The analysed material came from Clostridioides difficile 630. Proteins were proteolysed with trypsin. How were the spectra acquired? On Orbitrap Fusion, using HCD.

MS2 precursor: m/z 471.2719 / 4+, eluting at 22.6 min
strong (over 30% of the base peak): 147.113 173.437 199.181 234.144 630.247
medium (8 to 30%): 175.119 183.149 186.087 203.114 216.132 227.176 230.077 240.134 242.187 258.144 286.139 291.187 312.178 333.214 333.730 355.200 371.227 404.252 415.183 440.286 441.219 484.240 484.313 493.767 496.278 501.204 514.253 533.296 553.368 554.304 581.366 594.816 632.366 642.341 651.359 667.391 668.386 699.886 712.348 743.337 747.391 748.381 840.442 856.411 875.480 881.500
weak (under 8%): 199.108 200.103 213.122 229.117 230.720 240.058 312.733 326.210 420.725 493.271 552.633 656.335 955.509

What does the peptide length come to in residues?
Number of residues: 18.

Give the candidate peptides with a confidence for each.
IIKEPLGGAQKDVEAVSK (prob. 99%)

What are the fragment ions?
147.113	y1
186.087	internal GGA
199.181	a2
200.103	internal AQ
216.132	y2-H2O
227.176	b2
229.117	internal VE
234.144	y2
242.187	internal IK
258.144	y5-H2O++
291.187	b5++
333.214	y3
355.200	internal KEP
371.227	internal IKE
404.252	y4
415.183	internal DVEA
484.313	b4
493.271	y9-H2O++
493.767	y9-NH3++
533.296	y5
552.633	y16+++
553.368	a5
581.366	b5
594.816	y12++
632.366	y6
651.359	y13++
699.886	y14++
747.391	y7
875.480	y8
Probably mixed in: RDDNELLLEHR (3+), giving y1 175.119, y2 312.178, y3 441.219, b4 501.204, y4 554.304, b5 630.247, y5 667.391, b6 743.337